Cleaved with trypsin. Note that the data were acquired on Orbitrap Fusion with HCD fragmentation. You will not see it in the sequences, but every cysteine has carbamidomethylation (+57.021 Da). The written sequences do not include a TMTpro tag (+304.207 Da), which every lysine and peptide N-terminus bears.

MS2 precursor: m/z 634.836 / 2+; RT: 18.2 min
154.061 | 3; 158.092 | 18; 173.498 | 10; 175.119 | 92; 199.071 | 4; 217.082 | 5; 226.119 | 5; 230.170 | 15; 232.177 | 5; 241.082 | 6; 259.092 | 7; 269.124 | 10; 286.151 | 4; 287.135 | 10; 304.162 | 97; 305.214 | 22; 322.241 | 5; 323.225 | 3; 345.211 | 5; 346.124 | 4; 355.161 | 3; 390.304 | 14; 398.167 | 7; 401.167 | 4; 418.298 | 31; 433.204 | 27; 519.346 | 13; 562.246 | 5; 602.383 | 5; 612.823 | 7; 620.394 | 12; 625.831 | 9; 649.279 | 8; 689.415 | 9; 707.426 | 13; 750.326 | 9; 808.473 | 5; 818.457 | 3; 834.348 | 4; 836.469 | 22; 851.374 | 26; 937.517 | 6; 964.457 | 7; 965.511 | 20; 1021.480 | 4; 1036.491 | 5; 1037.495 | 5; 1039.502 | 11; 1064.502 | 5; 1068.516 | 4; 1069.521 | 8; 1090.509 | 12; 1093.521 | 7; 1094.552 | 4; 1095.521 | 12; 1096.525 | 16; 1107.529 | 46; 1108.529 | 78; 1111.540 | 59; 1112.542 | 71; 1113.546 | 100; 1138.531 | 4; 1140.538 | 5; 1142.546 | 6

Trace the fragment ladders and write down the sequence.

Precursor neutral mass is 1267.657 Da (m/z 634.836, charge state 2+).

y-ion ladder, read starting at the C-terminus, from H2O plus a proton (19.018):
y1 175.119: +156.101 = R
y2 304.162: +129.043 = E
y3 433.204: +129.042 = E
y4 562.246: +129.042 = E
y5 649.279: +87.033 = S
y6 750.326: +101.047 = T
y7 851.374: +101.048 = T
Delta (MH+ - last y): 417.29 = L/I with the terminal +304.21

The b ladder begins at 1.007 (a proton) and is read from the N-terminus:
b1 418.298: +417.291 = L/I with the terminal +304.21
b2 519.346: +101.048 = T
b3 620.394: +101.048 = T
b4 707.426: +87.032 = S
b5 836.469: +129.043 = E
b6 965.511: +129.042 = E
b7 1094.552: +129.041 = E
Last b ion to MH+ minus water: 156.10 = R

The spectrum is assigned to LTTSEEER, calculated mass 1267.658 Da. The masses do not tell L from I, so that choice is not read from the ladders.

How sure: 99%
Peak annotations:
| m/z | ion |
|---|---|
| 158.092 | y1-NH3 |
| 175.119 | y1 |
| 199.071 | int(SE-H2O) |
| 217.082 | int(SE) |
| 241.082 | int(EE-H2O) |
| 259.092 | int(EE) |
| 286.151 | y2-H2O |
| 287.135 | y2-NH3 |
| 304.162 | y2 |
| 305.214 | intact tag |
| 346.124 | int(SEE) |
| 390.304 | a1 |
| 418.298 | b1 |
| 433.204 | y3 |
| 519.346 | b2 |
| 562.246 | y4 |
| 602.383 | b3-H2O |
| 620.394 | b3 |
| 625.831 | parent-H2O²⁺ |
| 649.279 | y5 |
| 689.415 | b4-H2O |
| 707.426 | b4 |
| 750.326 | y6 |
| 808.473 | a5 |
| 818.457 | b5-H2O |
| 834.348 | y7-NH3 |
| 836.469 | b5 |
| 851.374 | y7 |
| 937.517 | a6 |
| 965.511 | b6 |
| 1094.552 | b7 |